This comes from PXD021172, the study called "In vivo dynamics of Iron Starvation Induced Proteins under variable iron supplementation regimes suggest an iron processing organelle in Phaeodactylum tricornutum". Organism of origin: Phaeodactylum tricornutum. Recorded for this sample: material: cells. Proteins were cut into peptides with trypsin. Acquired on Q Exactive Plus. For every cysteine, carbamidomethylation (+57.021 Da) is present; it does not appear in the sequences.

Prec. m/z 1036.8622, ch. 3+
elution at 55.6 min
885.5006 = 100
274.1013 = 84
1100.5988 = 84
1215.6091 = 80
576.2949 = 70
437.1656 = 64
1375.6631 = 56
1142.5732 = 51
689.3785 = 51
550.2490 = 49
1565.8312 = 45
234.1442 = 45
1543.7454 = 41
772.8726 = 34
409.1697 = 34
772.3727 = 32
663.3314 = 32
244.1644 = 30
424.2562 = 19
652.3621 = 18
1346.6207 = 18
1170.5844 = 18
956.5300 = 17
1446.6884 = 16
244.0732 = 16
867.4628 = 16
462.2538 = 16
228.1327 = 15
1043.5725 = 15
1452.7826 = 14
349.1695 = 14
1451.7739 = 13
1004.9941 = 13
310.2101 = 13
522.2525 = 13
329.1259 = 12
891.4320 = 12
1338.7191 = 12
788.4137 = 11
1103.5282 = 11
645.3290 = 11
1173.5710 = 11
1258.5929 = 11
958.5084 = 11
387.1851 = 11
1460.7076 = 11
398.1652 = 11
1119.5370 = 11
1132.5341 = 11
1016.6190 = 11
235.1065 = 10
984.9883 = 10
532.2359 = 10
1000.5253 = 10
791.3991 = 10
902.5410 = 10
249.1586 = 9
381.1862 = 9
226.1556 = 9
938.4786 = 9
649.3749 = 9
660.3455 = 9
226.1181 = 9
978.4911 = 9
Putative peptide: SDAYLLVDHKPVLNPACN[+0.9840]GSAPVINLDSK
Chance of being right: 0.99
Runners-up: none close
Chemical formula: C136H218N36O45S
Calculated monoisotopic mass: 3107.5598 Da
Matched intensity: 81%
Cleavages seen: 20 of 28
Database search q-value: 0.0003
From protein: UDP-Glucose-Pyrophosphorylase/Phosphoglucomutase (UGP/PGM, B7GE51)
Taxon: Phaeodactylum tricornutum
Neutral mass: 3107.565 Da
Order not shown by the fragments: S1-A3, V7-K10, P11-V12, P22-V23, S28-K29
Fragment assignments:
885.5006 = 100 (y8)
274.1013 = 84 (b3)
1100.5988 = 84 (y11)
1215.6091 = 80 (y12)
576.2949 = 70 (y5)
437.1656 = 64 (b4)
1375.6631 = 56 (y13)
1142.5732 = 51 (b10)
689.3785 = 51 (y6)
550.2490 = 49 (b5)
1565.8312 = 45 (b14)
234.1442 = 45 (y2)
1543.7454 = 41 (y15)
772.8726 = 34 (y15++ M+1)
409.1697 = 34 (a4)
772.3727 = 32 (y15++)
663.3314 = 32 (b6)
244.1644 = 30 (?)
424.2562 = 19 (PVLN internal)
652.3621 = 18 (PVINLD internal)
1346.6207 = 18 (?)
1170.5844 = 18 (?)
956.5300 = 17 (y9)
1446.6884 = 16 (y14)
244.0732 = 16 (?)
867.4628 = 16 (b16++)
462.2538 = 16 (y4)
228.1327 = 15 (LN internal)
1043.5725 = 15 (y10)
1452.7826 = 14 (b13 M+1)
349.1695 = 14 (y3)
1451.7739 = 13 (b13)
1004.9941 = 13 (b18++)
310.2101 = 13 (PVL internal)
522.2525 = 13 (a5)
329.1259 = 12 (PAC internal)
891.4320 = 12 (?)
1338.7191 = 12 (b12)
788.4137 = 11 (?)
1103.5282 = 11 (b21-H2O++)
645.3290 = 11 (b6-H2O)
1173.5710 = 11 (?)
1258.5929 = 11 (?)
958.5084 = 11 (?)
387.1851 = 11 (?)
1460.7076 = 11 (?)
398.1652 = 11 (?)
1119.5370 = 11 (?)
1132.5341 = 11 (?)
1016.6190 = 11 (?)
235.1065 = 10 (AY internal)
984.9883 = 10 (?)
532.2359 = 10 (b5-H2O)
1000.5253 = 10 (?)
791.3991 = 10 (?)
902.5410 = 10 (?)
249.1586 = 9 (?)
381.1862 = 9 (DHK internal)
226.1556 = 9 (KP internal)
938.4786 = 9 (b17-H2O++)
649.3749 = 9 (?)
660.3455 = 9 (?)
226.1181 = 9 (?)
978.4911 = 9 (?)